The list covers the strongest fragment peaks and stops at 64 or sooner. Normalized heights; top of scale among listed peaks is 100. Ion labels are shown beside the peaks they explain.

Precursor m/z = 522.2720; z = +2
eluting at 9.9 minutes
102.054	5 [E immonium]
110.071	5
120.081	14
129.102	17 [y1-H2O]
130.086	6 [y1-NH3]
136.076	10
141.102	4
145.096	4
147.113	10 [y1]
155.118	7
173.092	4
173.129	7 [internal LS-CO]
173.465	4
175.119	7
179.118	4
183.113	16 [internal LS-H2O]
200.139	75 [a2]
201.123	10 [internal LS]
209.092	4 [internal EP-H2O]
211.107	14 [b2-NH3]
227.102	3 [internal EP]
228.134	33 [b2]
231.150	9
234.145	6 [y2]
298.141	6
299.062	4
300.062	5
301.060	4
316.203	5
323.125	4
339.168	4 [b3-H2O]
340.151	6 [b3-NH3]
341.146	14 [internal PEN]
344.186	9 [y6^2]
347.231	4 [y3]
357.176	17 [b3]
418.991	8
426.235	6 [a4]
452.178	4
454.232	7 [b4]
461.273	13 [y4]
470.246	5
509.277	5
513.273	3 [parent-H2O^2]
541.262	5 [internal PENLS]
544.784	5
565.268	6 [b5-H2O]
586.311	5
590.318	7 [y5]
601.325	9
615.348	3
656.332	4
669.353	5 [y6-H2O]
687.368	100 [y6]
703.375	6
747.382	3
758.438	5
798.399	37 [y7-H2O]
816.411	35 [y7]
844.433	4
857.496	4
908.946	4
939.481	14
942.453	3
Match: NLEPENLSK, probability 99%
Mods: none
Molecular formula: C44H74N12O17
Precursor error: -0.0 ppm
Bond coverage: 7 of 8
Species: Mus musculus
Order not shown by the fragments: N1-L2

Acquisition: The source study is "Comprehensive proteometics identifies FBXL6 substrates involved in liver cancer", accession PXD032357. The sample analysed here came from Mus musculus. Sample details: material: liver tissue; health: tumour-adjacent tissue. Protein cleavage by trypsin. MS2 spectra: HCD, acquired on Orbitrap Fusion.